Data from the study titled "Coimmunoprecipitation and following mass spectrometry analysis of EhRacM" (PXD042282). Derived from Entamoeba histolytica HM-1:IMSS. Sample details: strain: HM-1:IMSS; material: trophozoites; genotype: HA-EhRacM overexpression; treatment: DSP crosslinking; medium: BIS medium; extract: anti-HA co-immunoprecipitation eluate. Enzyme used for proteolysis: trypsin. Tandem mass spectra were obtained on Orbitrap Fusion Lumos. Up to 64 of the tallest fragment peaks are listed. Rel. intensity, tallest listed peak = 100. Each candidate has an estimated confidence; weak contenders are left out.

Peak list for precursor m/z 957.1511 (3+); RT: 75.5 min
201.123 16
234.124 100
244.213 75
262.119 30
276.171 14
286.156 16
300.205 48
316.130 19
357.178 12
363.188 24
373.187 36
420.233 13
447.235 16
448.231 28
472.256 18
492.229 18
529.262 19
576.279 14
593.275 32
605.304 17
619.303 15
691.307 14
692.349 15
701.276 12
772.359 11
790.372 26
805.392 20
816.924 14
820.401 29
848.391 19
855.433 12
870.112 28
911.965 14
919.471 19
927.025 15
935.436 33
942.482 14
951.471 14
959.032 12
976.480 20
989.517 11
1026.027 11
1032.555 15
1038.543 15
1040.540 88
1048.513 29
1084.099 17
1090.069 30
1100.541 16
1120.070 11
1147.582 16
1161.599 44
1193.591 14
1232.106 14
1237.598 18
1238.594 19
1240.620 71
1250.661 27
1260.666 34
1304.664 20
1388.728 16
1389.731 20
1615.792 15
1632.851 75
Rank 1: NFKGEDVPVGGHPFQVIIDQVTESEK (near certain, 99%)
Calculated mass: 2868.4294 Da
Error: +0.7 ppm
Explained intensity: 70%
Backbone bonds with an ion: 19 of 25
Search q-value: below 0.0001
Organism: Entamoeba histolytica
Measured neutral mass: 2868.431 Da
Order not fixed by the main ion series: N1-F2, P8-V9, P13-F14, S24-K26
Assignments: 234.124 a2 | 1040.540 y19^2+ | 1632.851 y14 | 1240.620 y23^2+ | 1161.599 y10 | 373.187 b3-NH3 | 1260.666 y11 | 935.436 y8 | 593.275 y5 | 1090.069 y20^2+ | 262.119 b2 | 820.401 y7 | 1048.513 y9 | 870.112 y24^3+ | 448.231 internal-PVGGH | 790.372 b7 | 363.188 y3 | 1389.731 y12 isotope | 1304.664 y24^2+ | 805.392 b15^2+ | 1238.594 b12 isotope | 492.229 y4 | 472.256 internal-PFQV | 1237.598 b12 | 1147.582 y21^2+ | 1388.728 y12 | 201.123 internal-VT | 1100.541 b11 | 447.235 b4 | 692.349 y6 | 619.303 b12^2+ | 276.171 internal-FK | 1232.106 y23-NH3^2+ | 942.482 y17^2+ | 691.307 b6 | 816.924 y14^2+ | 951.471 prec-NH3^3+ | 576.279 b5 | 357.178 internal-IDQ | 772.359 b7-H2O